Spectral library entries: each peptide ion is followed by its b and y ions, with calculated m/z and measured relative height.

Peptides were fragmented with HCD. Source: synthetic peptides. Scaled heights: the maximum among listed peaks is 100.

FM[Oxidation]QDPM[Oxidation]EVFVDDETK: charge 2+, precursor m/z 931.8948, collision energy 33
#1 147.113: 30 (y1)
#2 248.160: 29 (y2)
#3 295.111: 87 (b2)
#4 492.230: 37 (y4)
#5 538.197: 43 (b4)
#6 607.257: 41 (y5)
#7 663.300: 17 (y11++)
#8 706.325: 29 (y6)
#9 853.394: 80 (y7)
#10 952.462: 20 (y8)
#11 1081.505: 23 (y9)
#12 1325.593: 100 (y11)

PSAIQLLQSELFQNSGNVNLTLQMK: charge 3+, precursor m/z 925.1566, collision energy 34
#1 147.113: 45 (y1)
#2 185.092: 22 (b2)
#3 256.129: 100 (b3)
#4 369.213: 50 (b4)
#5 406.212: 13 (y3)
#6 497.272: 34 (b5)
#7 610.356: 50 (b6)
#8 847.471: 21 (y7)
#9 946.539: 22 (y8)
#10 1180.657: 64 (b11)
#11 1318.678: 15 (y12)

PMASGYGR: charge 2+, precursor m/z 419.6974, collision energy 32
#1 175.119: 13 (y1)
#2 229.101: 30 (b2)
#3 232.140: 2 (y2)
#4 300.138: 9 (b3)
#5 371.171: 1 (y7++)
#6 387.170: 1 (b4)
#7 395.204: 3 (y3)
#8 452.225: 11 (y4)
#9 539.257: 25 (y5)
#10 610.294: 100 (y6)
#11 664.276: 1 (b7)
#12 741.335: 64 (y7)

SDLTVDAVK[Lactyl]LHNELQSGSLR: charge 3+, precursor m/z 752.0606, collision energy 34
#1 175.119: 26 (y1)
#2 203.066: 34 (b2)
#3 288.203: 4 (y2)
#4 316.150: 42 (b3)
#5 375.235: 3 (y3)
#6 417.198: 24 (b4)
#7 432.257: 9 (y4)
#8 516.266: 4 (b5)
#9 519.289: 21 (y5)
#10 570.791: 30 (y10++)
#11 627.333: 9 (y11++)
#12 647.347: 16 (y6)
#13 727.392: 36 (y12++)
#14 760.431: 21 (y7)
#15 776.926: 24 (y13++)
#16 812.444: 27 (y14++)
#17 869.958: 62 (y15++)
#18 889.474: 23 (y8)
#19 919.492: 38 (y16++)
#20 970.016: 21 (y17++)
#21 1003.517: 63 (y9)
#22 1140.576: 100 (y10)
#23 1253.660: 47 (y11)
#24 1453.776: 24 (y12)

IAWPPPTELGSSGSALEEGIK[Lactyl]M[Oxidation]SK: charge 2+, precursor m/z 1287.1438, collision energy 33
#1 147.113: 7 (y1)
#2 381.180: 13 (y3)
#3 468.261: 9 (b4)
#4 581.296: 19 (y4)
#5 751.402: 10 (y6)
#6 880.444: 8 (y7)
#7 1009.487: 8 (y8)
#8 1053.517: 43 (y20++)
#9 1102.044: 100 (y21++)
#10 1568.747: 13 (y15)

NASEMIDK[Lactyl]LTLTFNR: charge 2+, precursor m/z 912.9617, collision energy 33
#1 175.119: 20 (y1)
#2 186.087: 44 (b2)
#3 273.119: 8 (b3)
#4 289.162: 12 (y2)
#5 402.162: 20 (b4)
#6 436.230: 23 (y3)
#7 533.202: 12 (b5)
#8 537.278: 46 (y4)
#9 646.286: 4 (b6)
#10 650.362: 28 (y5)
#11 751.410: 71 (y6)
#12 761.313: 2 (b7)
#13 864.494: 46 (y7)
#14 961.430: 2 (b8)
#15 1064.610: 51 (y8)
#16 1179.637: 100 (y9)
#17 1292.721: 55 (y10)
#18 1423.761: 37 (y11)
#19 1552.804: 17 (y12)
#20 1639.836: 13 (y13)

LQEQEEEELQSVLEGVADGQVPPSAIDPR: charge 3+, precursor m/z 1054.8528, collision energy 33
#1 175.119: 7 (y1)
#2 242.150: 6 (b2)
#3 272.172: 100 (y2)
#4 371.193: 3 (b3)
#5 387.199: 1 (y3)
#6 426.732: 2 (y8++)
#7 499.251: 1 (b4)
#8 571.320: 1 (y5)
#9 628.294: 2 (b5)
#10 658.352: 1 (y6)
#11 755.405: 3 (y7)
#12 757.336: 2 (b6)
#13 852.457: 37 (y8)
#14 886.379: 2 (b7)
#15 951.526: 4 (y9)
#16 1015.421: 7 (b8)
#17 1079.584: 1 (y10)
#18 1128.505: 5 (b9)
#19 1136.606: 3 (y11)
#20 1251.633: 2 (y12)
#21 1256.564: 1 (b10)
#22 1322.670: 3 (y13)
#23 1343.596: 1 (b11)
#24 1478.760: 1 (y15)
#25 1607.802: 1 (y16)

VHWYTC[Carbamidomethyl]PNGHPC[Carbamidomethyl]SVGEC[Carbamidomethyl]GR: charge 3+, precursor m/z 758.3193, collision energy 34
#1 175.119: 7 (y1)
#2 232.140: 3 (y2)
#3 237.135: 76 (b2)
#4 392.171: 7 (y3)
#5 423.214: 26 (b3)
#6 511.213: 9 (y9++)
#7 521.214: 1 (y4)
#8 578.235: 12 (y5)
#9 579.743: 2 (y10++)
#10 586.277: 2 (b4)
#11 608.253: 1 (y11++)
#12 677.304: 5 (y6)
#13 713.801: 20 (y13++)
#14 764.336: 11 (y7)
#15 793.816: 8 (y14++)
#16 844.340: 11 (y15++)
#17 847.356: 3 (b6)
#18 848.361: 1 (b14++)
#19 924.366: 10 (y8)
#20 925.872: 14 (y16++)
#21 1018.912: 19 (y17++)
#22 1021.409: 100 (b17++)
#23 1021.419: 100 (y9)
#24 1115.473: 2 (b9)
#25 1158.478: 7 (y10)
#26 1215.499: 6 (y11)
#27 1329.542: 3 (y12)
#28 1426.595: 18 (y13)
#29 1586.626: 3 (y14)
#30 1687.673: 2 (y15)

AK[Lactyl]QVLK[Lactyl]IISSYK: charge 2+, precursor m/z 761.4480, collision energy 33
#1 147.113: 45 (y1)
#2 272.160: 100 (b2)
#3 310.176: 12 (y2)
#4 397.208: 16 (y3)
#5 400.219: 61 (b3)
#6 484.240: 62 (y4)
#7 499.287: 19 (b4)
#8 597.324: 42 (y5)
#9 612.372: 8 (b5)
#10 710.408: 38 (y6)
#11 812.488: 11 (b6)
#12 910.524: 54 (y7)
#13 1023.608: 74 (y8)
#14 1122.677: 67 (y9)
#15 1250.735: 65 (y10)

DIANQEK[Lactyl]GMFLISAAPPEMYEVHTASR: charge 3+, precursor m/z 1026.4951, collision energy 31
#1 175.119: 3 (y1)
#2 229.118: 14 (b2)
#3 262.151: 1 (y2)
#4 286.151: 1 (y5++)
#5 300.155: 4 (b3)
#6 333.188: 1 (y3)
#7 335.685: 1 (y6++)
#8 414.198: 3 (b4)
#9 434.236: 7 (y4)
#10 542.257: 3 (b5)
#11 547.258: 2 (y9++)
#12 571.295: 4 (y5)
#13 603.777: 5 (b10++)
#14 660.306: 17 (y11++)
#15 670.363: 2 (y6)
#16 671.299: 5 (b6)
#17 708.832: 100 (y12++)
#18 716.861: 4 (b12++)
#19 744.351: 4 (y13++)
#20 760.377: 2 (b13++)
#21 799.406: 3 (y7)
#22 823.386: 1 (y15++)
#23 871.416: 1 (b7)
#24 879.928: 1 (y16++)
#25 879.940: 1 (b16++)
#26 928.437: 2 (b8)
#27 928.467: 2 (b17++)
#28 936.470: 4 (y17++)
#29 962.469: 4 (y8)
#30 1010.004: 1 (y18++)
#31 1059.478: 4 (b9)
#32 1075.524: 1 (y19++)
#33 1093.510: 6 (y9)
#34 1104.035: 1 (y20++)
#35 1204.093: 1 (y21++)
#36 1206.546: 5 (b10)
#37 1222.552: 1 (y10)
#38 1268.614: 2 (y22++)
#39 1319.605: 14 (y11)
#40 1319.630: 14 (b11)
#41 1322.625: 2 (b23++)
#42 1332.643: 1 (y23++)
#43 1416.658: 34 (y12)
#44 1432.714: 1 (b12)
#45 1487.695: 5 (y13)
#46 1558.732: 1 (y14)
#47 1645.764: 4 (y15)
#48 1661.820: 1 (b15)
#49 1758.848: 2 (y16)
#50 1758.873: 2 (b16)

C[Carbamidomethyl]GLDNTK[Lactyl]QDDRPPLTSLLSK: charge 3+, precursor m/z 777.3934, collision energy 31
#1 147.113: 81 (y1)
#2 234.145: 41 (y2)
#3 347.229: 9 (y3)
#4 460.313: 3 (y4)
#5 547.345: 3 (y5)
#6 556.345: 6 (y10++)
#7 613.859: 19 (y11++)
#8 648.393: 5 (y6)
#9 671.372: 9 (y12++)
#10 688.299: 2 (b11++)
#11 735.402: 11 (y13++)
#12 835.460: 16 (y14++)
#13 858.529: 2 (y8)
#14 885.983: 15 (y15++)
#15 943.005: 7 (y16++)
#16 955.582: 9 (y9)
#17 1000.518: 100 (y17++)
#18 1057.060: 16 (y18++)
#19 1085.571: 10 (y19++)
#20 1375.591: 5 (b11)
#21 1669.912: 4 (y14)

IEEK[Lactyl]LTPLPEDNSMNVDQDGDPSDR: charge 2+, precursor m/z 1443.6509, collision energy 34
#1 175.119: 17 (y1)
#2 243.134: 10 (b2)
#3 290.146: 4 (y2)
#4 372.177: 3 (b3)
#5 474.231: 100 (y4)
#6 572.293: 12 (b4)
#7 646.279: 13 (y6)
#8 761.306: 5 (y7)
#9 889.365: 13 (y8)
#10 1004.392: 7 (y9)
#11 1217.503: 4 (y11)

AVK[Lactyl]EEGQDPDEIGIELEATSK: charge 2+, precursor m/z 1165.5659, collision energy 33
#1 147.113: 11 (y1)
#2 171.113: 13 (b2)
#3 234.145: 19 (y2)
#4 335.193: 21 (y3)
#5 371.229: 66 (b3)
#6 406.230: 34 (y4)
#7 500.271: 18 (b4)
#8 535.272: 23 (y5)
#9 629.314: 15 (b5)
#10 648.356: 26 (y6)
#11 777.399: 50 (y7)
#12 814.394: 8 (b7)
#13 929.421: 7 (b8)
#14 947.504: 69 (y9)
#15 1060.589: 23 (y10)
#16 1189.631: 12 (y11)
#17 1401.711: 100 (y13)
#18 1516.738: 18 (y14)

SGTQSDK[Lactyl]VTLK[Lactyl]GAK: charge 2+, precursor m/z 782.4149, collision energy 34
#1 145.061: 10 (b2)
#2 147.113: 31 (y1)
#3 218.150: 7 (y2)
#4 246.108: 14 (b3)
#5 275.171: 69 (y3)
#6 374.167: 5 (b4)
#7 461.199: 4 (b5)
#8 475.287: 60 (y4)
#9 588.372: 29 (y5)
#10 689.419: 89 (y6)
#11 788.488: 69 (y7)
#12 988.604: 37 (y8)
#13 1103.631: 51 (y9)
#14 1190.663: 100 (y10)
#15 1318.721: 9 (y11)